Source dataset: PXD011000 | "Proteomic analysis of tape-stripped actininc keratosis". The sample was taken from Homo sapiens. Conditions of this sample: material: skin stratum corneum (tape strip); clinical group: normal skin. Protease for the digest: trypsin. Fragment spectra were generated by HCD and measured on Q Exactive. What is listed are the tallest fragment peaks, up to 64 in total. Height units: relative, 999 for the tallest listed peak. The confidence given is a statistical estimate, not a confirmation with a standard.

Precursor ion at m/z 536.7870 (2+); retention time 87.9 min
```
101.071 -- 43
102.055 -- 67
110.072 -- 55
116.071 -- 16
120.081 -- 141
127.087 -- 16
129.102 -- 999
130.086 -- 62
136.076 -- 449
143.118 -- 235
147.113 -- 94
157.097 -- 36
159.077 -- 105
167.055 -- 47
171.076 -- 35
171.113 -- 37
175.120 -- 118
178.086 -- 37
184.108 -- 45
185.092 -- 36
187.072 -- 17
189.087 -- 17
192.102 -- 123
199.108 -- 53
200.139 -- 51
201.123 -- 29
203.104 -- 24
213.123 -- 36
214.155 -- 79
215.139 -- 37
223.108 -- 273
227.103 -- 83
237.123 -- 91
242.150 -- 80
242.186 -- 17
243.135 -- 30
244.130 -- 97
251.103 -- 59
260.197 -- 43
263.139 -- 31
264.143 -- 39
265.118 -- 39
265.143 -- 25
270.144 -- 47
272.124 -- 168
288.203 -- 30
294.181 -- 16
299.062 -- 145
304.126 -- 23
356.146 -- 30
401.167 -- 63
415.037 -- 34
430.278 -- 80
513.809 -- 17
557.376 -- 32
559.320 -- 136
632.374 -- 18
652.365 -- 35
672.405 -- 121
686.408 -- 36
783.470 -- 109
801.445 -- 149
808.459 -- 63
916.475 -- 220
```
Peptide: [+57.0215]-VDELEAALR
Match confidence: strong, 85%
Chemical formula: C45H77N13O17; Calculated mass: 1071.5560 Da; Precursor mass error: +3.2 ppm; Share of listed intensity explained: 41%; Bonds covered: 7 of 8; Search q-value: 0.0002; Protein's organism: Homo sapiens; Precursor neutral mass: 1071.559 Da
Fragment matches: imm. E (102.055), a1 (129.102), b1 (157.097), y1 (175.120), a2 (244.130), b2 (272.124), y2 (288.203), b3 (401.167), y4 (430.278), y5 (559.320), y6 (672.405), y7 (801.445), y8 (916.475)